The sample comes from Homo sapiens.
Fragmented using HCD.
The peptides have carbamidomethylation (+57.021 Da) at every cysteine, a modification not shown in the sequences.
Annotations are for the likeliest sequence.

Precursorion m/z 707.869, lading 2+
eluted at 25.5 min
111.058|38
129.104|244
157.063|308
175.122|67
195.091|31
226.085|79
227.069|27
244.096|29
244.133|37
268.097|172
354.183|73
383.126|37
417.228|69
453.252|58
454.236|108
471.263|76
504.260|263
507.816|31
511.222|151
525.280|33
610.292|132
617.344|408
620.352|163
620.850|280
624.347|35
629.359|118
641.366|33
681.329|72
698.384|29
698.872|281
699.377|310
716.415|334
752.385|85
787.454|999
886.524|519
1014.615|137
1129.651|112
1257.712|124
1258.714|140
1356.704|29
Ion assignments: y_1 +R (175.122), y_3 +QN (417.228), y_4 +S (504.260), y_5 +L (617.344), y_6 +V (716.415), y_7 +A (787.454), y_8 +V (886.524), y_9 +K (1014.615), y_9++ (507.816), y_10 +D (1129.651), y_11 +Q (1257.712), y_11++ (629.359), y_11-H2O++ (620.352), y_11-NH3++ (620.850), b_2-H2O (268.097), b_3-H2O (383.126), b_4-H2O (511.222), b_5-H2O (610.292), b_6-H2O (681.329), precursor-H2O++ (698.872), int. QD (244.096), int. DK (244.133), int. QDKV (471.263), precursor-H2O++ isotope (699.377), y_11 isotope (1258.714)
Proposed sequence: (ac)-DQDKVAVLSQNR
Confidence: good, 90%
Alternative assignments: nothing close
Modified residues: acetylation on the N-terminus
Elemental formula: C58H99N19O22
Monoisotopic mass: 1413.7212 Da
Explained intensity: 81%
Protein's organism: Homo sapiens
Observed mass: 1413.723 Da
Order not fixed by the main ion series: Q10-N11